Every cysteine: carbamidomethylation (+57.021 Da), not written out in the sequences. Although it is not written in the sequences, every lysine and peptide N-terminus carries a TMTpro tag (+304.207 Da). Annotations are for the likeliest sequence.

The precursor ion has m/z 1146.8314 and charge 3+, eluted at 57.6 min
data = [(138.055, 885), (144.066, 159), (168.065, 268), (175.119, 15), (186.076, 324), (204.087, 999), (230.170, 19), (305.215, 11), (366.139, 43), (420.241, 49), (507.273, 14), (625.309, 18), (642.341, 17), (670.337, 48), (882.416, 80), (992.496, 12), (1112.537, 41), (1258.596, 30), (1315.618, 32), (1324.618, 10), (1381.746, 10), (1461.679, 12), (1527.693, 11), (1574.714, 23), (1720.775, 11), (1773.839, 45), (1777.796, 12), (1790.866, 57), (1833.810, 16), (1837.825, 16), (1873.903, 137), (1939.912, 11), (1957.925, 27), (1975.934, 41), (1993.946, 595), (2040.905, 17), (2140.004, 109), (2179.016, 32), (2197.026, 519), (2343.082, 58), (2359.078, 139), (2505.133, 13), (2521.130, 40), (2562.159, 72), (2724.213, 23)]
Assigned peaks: 204.087 HexNAc, 138.055 HexNAc fragment, 1993.946 Y1+, 2197.026 Y2+, 186.076 HexNAc-H2O, 168.065 HexNAc-2H2O, 144.066 HexNAc fragment, 2359.078 Y3+, 2140.004 Y1+Fuc+, 882.416 b5+, 2343.082 Y2+Fuc+, 1790.866 Y0+, 420.241 b1+, 670.337 b3+, 366.139 HexHexNAc, 2521.130 Y4+, 625.309 y4+, 642.341 a3+, 175.119 y1+, 507.273 b2+, 305.215 whole tag
Best match: DSYPDGN(+1647.61)ITWYR
Assignment confidence: probable
Alternative assignments: none found
Elemental formula: C139[13C]7H221N23[15N]2O69
Cleavages seen: 6 of 11
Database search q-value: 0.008
Protein: CD166 antigen (Alcam, O35112)
Location: 161-172
Organism: Rattus norvegicus
Order not fixed by the main ion series: P4-D5, G6-I8, T9-Y11

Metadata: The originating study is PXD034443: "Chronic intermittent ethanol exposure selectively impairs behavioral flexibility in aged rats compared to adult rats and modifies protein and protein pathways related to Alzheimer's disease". Biological source: Rattus norvegicus. Sample details: material: hippocampus; time: young adult (8 weeks old at start); tmt mix: ethanol gavage and water gavage rats; fraction: 16. Proteins were cut into peptides with trypsin. Mass spectrometer used: Q Exactive HF.